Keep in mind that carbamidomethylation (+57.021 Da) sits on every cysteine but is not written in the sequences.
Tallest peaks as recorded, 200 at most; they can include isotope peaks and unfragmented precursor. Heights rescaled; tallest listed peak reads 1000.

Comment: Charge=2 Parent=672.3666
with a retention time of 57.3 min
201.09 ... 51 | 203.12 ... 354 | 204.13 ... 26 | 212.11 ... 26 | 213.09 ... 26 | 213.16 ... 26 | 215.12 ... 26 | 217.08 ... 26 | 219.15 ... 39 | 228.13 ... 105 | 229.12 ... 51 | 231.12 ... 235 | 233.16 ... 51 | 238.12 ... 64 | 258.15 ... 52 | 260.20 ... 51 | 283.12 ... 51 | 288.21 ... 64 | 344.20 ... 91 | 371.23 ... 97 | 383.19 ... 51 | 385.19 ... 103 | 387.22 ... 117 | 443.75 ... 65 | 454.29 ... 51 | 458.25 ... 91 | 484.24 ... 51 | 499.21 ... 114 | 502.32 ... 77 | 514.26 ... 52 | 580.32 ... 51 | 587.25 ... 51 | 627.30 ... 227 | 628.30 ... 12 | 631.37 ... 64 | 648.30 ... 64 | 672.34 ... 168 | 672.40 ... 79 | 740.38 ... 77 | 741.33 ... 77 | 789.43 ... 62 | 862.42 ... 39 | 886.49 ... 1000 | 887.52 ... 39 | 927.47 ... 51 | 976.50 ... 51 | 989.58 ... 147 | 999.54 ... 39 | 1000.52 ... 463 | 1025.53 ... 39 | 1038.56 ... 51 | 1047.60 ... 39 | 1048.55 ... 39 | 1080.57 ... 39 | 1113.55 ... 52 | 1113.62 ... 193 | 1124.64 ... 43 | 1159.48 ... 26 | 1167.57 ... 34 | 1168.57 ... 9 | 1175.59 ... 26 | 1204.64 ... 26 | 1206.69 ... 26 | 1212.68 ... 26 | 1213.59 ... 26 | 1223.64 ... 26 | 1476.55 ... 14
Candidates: {"MVINPSAEIELK": 0.99}
Modifications: none | Molecular formula: C59H102N14O19S | Theoretical neutral mass: 1342.7166 Da | Error: +1.5 ppm | Share of listed intensity explained: 55% | Cleavages seen: 8 of 11 | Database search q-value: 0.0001
Peaks accounted for:
201.09 → int(AE)
203.12 → a2
231.12 → b2
260.20 → y2
344.20 → b3
371.23 → y3-H2O
443.75 → y8²⁺
458.25 → b4
502.32 → y4
627.30 → int(PSAEIE)
628.30 → int(PSAEIE) M+1
631.37 → y5
789.43 → y7
886.49 → y8
1000.52 → y9
1113.62 → y10
1212.68 → y11

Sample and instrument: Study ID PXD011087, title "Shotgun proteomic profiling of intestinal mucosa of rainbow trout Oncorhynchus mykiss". Sample source (organism): Oncorhynchus mykiss. Sample details: material: posterior intestinal mucosa; treatment: Yersinia ruckeri biotype 1 (CSF007-82) bath exposure; time: 3 days post exposure; extract: FASP tryptic digest. Proteins were digested with trypsin. These spectra were measured on TripleTOF 5600.